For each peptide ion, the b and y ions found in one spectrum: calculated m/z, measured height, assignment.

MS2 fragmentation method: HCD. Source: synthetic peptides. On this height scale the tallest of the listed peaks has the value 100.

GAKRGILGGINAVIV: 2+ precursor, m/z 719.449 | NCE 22
231.1703  6 "y2"; 519.3143  3 "b11^2"; 554.8329  21 "b12^2"; 583.3674  2 "b6"; 604.3671  100 "b13^2";
660.9092  93 "b14^2"; 696.4515  5 "b7"; 923.5785  2 "b10"; 1108.6586  2 "b12"; 1207.7269  5 "b13"

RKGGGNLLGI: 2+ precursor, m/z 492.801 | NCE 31
132.1019  14 "y1"; 189.1234  36 "y2"; 285.2033  1 "b2"; 285.6590  4 "b6^2"; 302.2074  8 "y3";
342.2010  43 "b7^2"; 398.7430  16 "b8^2"; 399.2463  8 "b4"; 427.2538  5 "b9^2"; 456.2677  3 "b5";
570.3107  26 "b6"; 683.3947  100 "b7"; 796.4788  40 "b8"; 853.5002  22 "b9"

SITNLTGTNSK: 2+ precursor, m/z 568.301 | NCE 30
147.1128  10 "y1"; 201.1234  47 "b2"; 234.1448  8 "y2"; 302.1711  12 "b3"; 348.1878  10 "y3";
416.2140  6 "b4"; 449.2354  8 "y4"; 468.2433  5 "y9^2"; 506.2569  41 "y5"; 529.2980  8 "b5";
607.3046  81 "y6"; 630.3457  1 "b6"; 720.3887  41 "y7"; 834.4316  40 "y8"; 935.4792  100 "y9"

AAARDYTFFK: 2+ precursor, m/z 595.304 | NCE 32
143.0815  6 "b2"; 147.1128  58 "y1"; 294.1812  58 "y2"; 370.2197  4 "b4"; 375.1825  3 "b7^2";
441.2496  12 "y3"; 448.7167  1 "b8^2"; 485.2467  15 "b5"; 524.2665  2 "y8^2"; 542.2973  3 "y4";
559.7851  3 "y9^2"; 648.3100  9 "b6"; 749.3577  49 "b7"; 820.3876  4 "y6"; 896.4261  100 "b8";
1043.4945  41 "b9"; 1047.5258  2 "y8"; 1118.5629  1 "y9"

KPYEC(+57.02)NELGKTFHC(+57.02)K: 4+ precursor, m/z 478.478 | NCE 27
147.1128  34 "y1"; 226.1550  23 "b2"; 307.1435  22 "y2"; 330.8445  6 "y8^3"; 346.6629  5 "y5^2";
389.2183  15 "b3"; 396.6709  6 "b6^2"; 410.7104  6 "y6^2"; 439.2211  100 "y7^2"; 444.2024  12 "y3";
461.1922  12 "b7^2"; 465.2166  9 "y11^3"; 495.7631  94 "y8^2"; 518.2609  31 "b4"; 560.2844  34 "y9^2";
588.9326  5 "b14^3"; 591.2708  11 "y4"; 594.9361  23 "y14^3"; 617.3058  54 "y10^2"; 660.8163  35 "b11^2";
678.2916  17 "b5"; 692.3185  28 "y5"; 697.3212  9 "y11^2"; 761.8425  8 "y12^2"; 792.3345  22 "b6";
843.3741  5 "y13^2"; 877.4349  6 "y7"; 921.3771  14 "b7"

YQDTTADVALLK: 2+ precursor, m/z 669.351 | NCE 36
147.1128  87 "y1"; 260.1969  100 "y2"; 292.1292  76 "b2"; 373.2809  60 "y3"; 407.1561  25 "b3";
444.3181  75 "y4"; 543.3865  38 "y5"; 658.4134  24 "y6"; 729.4505  40 "y7"; 830.4982  26 "y8";
931.5459  25 "y9"; 1046.5729  55 "y10"

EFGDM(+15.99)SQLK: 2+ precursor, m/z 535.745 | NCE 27
147.1128  49 "y1"; 260.1969  40 "y2"; 277.1183  11 "b2"; 369.1786  10 "y6^2"; 397.6893  30 "y7^2";
471.2235  25 "y8^2"; 475.2875  1 "y4"; 622.3229  1 "y5"; 737.3498  16 "y6"; 794.3713  100 "y7";
811.2927  1 "b7"; 941.4397  3 "y8"

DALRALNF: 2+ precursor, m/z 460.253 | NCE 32
166.0863  91 "y1"; 187.0713  26 "b2"; 264.1505  4 "b5^2"; 280.1292  17 "y2"; 300.1554  7 "b3";
456.2565  31 "b4"; 527.2936  45 "b5"; 620.3515  22 "y5"; 640.3777  77 "b6"; 733.4355  48 "y6";
754.4206  100 "b7"